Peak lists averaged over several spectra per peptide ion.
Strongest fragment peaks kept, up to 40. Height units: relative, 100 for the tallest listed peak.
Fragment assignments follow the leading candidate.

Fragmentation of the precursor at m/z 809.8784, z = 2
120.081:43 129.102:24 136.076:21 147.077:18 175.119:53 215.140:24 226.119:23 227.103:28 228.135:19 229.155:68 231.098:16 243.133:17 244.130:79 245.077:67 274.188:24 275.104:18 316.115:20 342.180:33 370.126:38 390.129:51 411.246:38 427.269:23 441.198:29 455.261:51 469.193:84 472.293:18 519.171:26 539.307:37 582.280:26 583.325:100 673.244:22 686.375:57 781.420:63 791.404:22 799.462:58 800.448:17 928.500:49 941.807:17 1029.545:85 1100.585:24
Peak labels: 175.119 [y1 +R] | 274.188 [y2 +V] | 411.246 [y3 +H] | 539.307 [y4 +Q] | 686.375 [y5 +F] | 799.462 [y6 +L] | 928.500 [y7 +E] | 1029.545 [y8 +T] | 1100.585 [y9 +A] | 275.104 [b2 +E(pyro)Y] | 390.129 [b3 +D] | 519.171 [b4 +E] | 673.244 [b6-H2O] | 316.115 [internal DEA] | 120.081 [immonium F] | 136.076 [immonium Y]
Peptide: E(pyro)YDEATELFQHVR - 99%
Modifications: cyclisation to pyroglutamate on E1
Theoretical neutral mass: 1617.7423 Da
Protein match: tRNA-dihydrouridine(16) synthase (dusC, P33371)
Protein positions: 283-295
Species: Escherichia coli

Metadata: The origin of the sample is Escherichia coli. Fragmentation mode: HCD.